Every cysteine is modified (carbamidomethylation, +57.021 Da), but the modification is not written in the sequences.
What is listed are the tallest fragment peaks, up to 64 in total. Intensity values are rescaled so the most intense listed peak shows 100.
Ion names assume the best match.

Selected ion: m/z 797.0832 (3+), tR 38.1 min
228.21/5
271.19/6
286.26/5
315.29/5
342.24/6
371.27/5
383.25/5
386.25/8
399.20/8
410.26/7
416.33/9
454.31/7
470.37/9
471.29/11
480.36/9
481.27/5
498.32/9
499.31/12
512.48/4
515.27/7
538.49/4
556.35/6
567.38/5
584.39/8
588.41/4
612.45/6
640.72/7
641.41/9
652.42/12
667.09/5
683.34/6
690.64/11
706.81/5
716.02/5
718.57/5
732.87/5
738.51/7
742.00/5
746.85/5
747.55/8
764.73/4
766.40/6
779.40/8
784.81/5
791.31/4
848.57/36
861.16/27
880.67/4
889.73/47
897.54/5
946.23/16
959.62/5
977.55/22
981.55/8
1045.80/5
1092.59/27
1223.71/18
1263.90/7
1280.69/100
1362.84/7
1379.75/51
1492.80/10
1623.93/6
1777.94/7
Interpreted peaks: 228.21 is b3, 271.19 is a4, 286.26 is y2-NH3, 399.20 is y3-NH3, 410.26 is b5-H2O, 416.33 is y3, 471.29 is a6, 498.32 is y4-NH3 or y13+++, 499.31 is b6, 515.27 is y4, 652.42 is y5, 690.64 is y12++, 706.81 is b15++, 746.85 is y13++, 766.40 is b9, 791.31 is precursor-H2O+++, 848.57 is y7, 861.16 is y15++, 880.67 is y16-H2O++, 889.73 is y16++, 897.54 is b10, 946.23 is y17++, 959.62 is y8-H2O, 977.55 is y8, 981.55 is y18++, 1092.59 is y9, 1223.71 is y10, 1280.69 is y11, 1379.75 is y12, 1492.80 is y13, 1623.93 is y14, 1777.94 is y16
Ranked matches:
- LGGAEAIGPMLVGMDEPVHVLQR	very strong
Mods: none
Molecular formula: C104H173N29O31S2
Theoretical neutral mass: 2388.2294 Da
Cleavages seen: 16 of 22
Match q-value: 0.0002
Precursor neutral mass: 2388.228 Da
Stretches of unproven order: L1-G3, A4-E5, P17-V18, L21-R23

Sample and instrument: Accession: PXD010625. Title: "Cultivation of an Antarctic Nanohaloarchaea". Sample details: run type: fraction series; organism: Candidatus Nanohaloarchaeum antarcticus with Halorubrum lacusprofundi (enrichment co-culture); material: cells (whole cell protein extract); extract: SDS-PAGE gel slice, in-gel trypsin digest; fraction: gel slice 95-175 kDa. Proteins were proteolysed with trypsin. These spectra were measured on Orbitrap Fusion Lumos. Fragment masses are of low resolution, good to about 0.5 m/z.